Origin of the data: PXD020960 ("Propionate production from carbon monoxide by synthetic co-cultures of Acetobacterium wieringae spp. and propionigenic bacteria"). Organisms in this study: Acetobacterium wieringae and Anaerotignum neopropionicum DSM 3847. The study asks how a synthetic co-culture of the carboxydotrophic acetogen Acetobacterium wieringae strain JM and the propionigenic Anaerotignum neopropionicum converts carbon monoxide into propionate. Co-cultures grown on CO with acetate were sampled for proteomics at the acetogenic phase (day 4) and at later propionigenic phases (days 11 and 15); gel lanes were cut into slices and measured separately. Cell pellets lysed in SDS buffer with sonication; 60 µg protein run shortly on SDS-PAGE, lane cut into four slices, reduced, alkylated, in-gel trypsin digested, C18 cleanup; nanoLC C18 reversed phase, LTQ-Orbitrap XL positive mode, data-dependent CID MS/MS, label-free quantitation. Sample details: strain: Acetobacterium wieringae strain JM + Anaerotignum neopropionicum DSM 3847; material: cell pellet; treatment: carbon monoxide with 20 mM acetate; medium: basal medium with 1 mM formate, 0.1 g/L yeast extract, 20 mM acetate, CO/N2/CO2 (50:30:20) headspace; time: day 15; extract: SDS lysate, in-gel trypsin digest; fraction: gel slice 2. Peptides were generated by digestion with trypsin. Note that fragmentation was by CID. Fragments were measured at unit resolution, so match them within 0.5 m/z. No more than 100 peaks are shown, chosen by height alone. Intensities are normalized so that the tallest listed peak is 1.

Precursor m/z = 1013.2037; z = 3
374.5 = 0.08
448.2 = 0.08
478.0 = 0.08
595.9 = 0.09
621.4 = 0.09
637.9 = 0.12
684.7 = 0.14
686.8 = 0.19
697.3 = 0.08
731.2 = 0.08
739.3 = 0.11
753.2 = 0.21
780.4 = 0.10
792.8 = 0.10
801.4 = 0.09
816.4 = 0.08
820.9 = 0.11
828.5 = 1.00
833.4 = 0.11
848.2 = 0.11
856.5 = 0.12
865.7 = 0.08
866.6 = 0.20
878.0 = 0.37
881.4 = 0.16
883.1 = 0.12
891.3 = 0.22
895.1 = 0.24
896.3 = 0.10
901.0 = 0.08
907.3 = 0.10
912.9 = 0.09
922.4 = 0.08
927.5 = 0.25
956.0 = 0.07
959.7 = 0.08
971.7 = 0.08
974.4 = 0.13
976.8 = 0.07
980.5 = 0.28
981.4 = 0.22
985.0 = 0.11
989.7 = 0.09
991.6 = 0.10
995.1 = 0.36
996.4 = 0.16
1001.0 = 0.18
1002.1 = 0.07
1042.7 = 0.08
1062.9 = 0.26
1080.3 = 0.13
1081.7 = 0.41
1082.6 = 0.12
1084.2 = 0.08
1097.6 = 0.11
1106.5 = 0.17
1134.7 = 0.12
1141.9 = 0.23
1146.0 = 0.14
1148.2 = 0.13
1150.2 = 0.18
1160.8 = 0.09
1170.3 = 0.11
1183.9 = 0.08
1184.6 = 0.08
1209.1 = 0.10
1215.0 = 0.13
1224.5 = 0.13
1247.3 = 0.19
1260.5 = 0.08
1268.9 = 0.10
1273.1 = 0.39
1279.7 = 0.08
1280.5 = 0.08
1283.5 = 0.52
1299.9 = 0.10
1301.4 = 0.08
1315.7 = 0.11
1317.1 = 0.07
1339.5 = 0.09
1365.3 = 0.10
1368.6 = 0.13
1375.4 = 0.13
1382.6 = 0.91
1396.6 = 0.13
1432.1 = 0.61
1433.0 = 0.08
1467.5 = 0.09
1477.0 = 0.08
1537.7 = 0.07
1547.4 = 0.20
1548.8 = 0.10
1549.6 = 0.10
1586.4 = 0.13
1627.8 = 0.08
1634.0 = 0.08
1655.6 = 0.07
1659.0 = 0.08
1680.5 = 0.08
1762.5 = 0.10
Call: VAAAIEAISSGDVVVPTAIGNQTDDVQQLR
Confidence in the match: good, 90%
Alternatives: none
Modifications: none | Backbone bonds with an ion: 10 of 29 | From protein: Membrane lipoprotein TpN38(B) (CLNEO_12610, A0A136WFR7)
Assignments: y15++ at 828.5 | b15 at 1382.6 | b29++ at 1432.1 | b14 at 1283.5 | y16++ at 878.0 | y20++ at 1062.9 | y17++ at 927.5 | y22++ at 1150.2 | y21++ at 1106.5 | y8 at 974.4 | y12-H2O at 1368.6 | b19++ at 883.1 | b8 at 739.3 | b13 at 1184.6 | b21-H2O++ at 959.7 | y15 at 1655.6 | y18++ at 976.8